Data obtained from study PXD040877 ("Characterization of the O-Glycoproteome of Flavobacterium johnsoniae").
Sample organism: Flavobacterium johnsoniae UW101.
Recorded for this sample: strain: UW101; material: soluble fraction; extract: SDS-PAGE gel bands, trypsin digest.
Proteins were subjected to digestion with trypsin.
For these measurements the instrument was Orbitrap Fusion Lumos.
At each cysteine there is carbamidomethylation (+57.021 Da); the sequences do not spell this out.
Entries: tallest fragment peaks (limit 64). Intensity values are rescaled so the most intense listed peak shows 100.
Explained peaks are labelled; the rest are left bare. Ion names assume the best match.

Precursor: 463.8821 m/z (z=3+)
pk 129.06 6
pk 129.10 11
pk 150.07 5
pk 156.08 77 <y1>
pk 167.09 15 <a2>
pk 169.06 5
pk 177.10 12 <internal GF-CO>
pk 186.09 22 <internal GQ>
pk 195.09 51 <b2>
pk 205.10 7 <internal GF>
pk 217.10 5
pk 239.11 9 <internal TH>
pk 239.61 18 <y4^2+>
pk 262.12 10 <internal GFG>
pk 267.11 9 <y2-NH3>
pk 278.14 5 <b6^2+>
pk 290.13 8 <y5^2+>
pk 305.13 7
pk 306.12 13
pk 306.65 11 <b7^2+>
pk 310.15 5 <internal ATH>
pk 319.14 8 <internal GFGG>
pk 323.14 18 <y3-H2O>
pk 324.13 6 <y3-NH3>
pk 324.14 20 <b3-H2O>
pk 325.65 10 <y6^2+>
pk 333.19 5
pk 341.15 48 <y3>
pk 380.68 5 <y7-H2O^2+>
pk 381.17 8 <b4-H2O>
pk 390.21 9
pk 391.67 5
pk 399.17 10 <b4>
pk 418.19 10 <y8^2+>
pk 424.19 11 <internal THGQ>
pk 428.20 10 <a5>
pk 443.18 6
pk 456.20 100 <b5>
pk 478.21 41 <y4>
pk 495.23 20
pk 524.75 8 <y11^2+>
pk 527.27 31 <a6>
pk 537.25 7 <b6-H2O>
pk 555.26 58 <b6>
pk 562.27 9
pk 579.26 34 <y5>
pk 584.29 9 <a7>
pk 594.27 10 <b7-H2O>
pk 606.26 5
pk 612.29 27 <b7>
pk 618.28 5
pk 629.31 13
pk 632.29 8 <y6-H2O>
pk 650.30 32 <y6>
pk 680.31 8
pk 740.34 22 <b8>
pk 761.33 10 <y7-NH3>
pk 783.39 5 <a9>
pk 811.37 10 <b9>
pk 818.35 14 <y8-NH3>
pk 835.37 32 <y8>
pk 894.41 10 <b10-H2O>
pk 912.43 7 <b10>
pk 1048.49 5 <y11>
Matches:
  HGFGGVGQATHGQH (confidence 99%)
Molecular formula: C59H84N22O18; Calculated monoisotopic mass: 1388.6334 Da; Precursor mass error: -6.4 ppm; Intensity explained: 87%; Backbone bonds with an ion: 11 of 13; Taxon: Flavobacterium johnsoniae; Measured neutral mass: 1388.624 Da; Termini: one end was not made by the enzyme